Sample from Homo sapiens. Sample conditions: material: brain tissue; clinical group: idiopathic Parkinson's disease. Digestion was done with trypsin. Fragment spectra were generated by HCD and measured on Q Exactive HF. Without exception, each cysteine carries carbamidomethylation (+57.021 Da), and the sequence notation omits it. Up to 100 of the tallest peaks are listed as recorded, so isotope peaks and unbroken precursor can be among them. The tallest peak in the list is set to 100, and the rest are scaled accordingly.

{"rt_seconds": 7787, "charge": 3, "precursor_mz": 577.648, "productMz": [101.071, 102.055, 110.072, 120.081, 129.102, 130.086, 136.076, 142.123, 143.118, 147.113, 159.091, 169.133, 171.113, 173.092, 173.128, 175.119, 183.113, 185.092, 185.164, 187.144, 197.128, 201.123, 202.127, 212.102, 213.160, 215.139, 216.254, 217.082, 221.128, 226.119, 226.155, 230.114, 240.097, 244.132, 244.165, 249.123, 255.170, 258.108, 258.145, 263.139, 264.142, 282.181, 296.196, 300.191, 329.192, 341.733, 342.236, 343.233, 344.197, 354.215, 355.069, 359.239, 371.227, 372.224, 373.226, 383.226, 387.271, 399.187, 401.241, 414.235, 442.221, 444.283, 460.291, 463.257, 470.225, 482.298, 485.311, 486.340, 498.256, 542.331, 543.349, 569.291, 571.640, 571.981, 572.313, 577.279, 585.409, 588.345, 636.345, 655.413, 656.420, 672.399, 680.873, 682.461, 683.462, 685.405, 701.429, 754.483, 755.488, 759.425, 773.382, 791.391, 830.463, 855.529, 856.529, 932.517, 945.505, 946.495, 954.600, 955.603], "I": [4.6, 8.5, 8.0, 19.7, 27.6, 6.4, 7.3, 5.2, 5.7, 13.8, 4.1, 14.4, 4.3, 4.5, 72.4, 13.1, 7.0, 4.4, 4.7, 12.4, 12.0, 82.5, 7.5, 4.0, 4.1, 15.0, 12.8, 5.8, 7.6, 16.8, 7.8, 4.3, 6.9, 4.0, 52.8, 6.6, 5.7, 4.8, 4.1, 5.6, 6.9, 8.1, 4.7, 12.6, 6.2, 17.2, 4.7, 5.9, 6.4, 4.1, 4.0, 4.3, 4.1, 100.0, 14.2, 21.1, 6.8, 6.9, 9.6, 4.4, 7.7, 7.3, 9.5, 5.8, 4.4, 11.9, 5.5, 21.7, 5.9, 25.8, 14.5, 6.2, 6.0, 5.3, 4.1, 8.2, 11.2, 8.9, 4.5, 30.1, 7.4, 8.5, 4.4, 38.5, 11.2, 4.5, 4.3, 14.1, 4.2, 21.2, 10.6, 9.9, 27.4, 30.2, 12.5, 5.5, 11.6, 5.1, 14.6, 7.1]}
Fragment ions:
* 175.119 = y1 +R
* 359.239 = y3 +AL
* 460.291 = y4 +T
* 588.345 = y5 +Q
* 701.429 = y6 +L
* 830.463 = y7 +E
* 945.505 = y8 +D
* 680.873 = y12^2
* 258.108 = b2 +QE
* 240.097 = b2-H2O
* 101.071 = a1
* 230.114 = a2
* 571.640 = parent-H2O^3
* 102.055 = imm. E
Best hit: QEISSLKDELQTALR
Confidence: high
Mods: none | Molecular formula: C73H127N21O27 | Protein's organism: Homo sapiens | Measured neutral mass: 1729.922 Da
Another precursor seems to contribute: LPLHTLTSSTPVVLVR (3+, m/z 578.35): y3 387.271, y4 486.340, y5 585.409, y6 682.461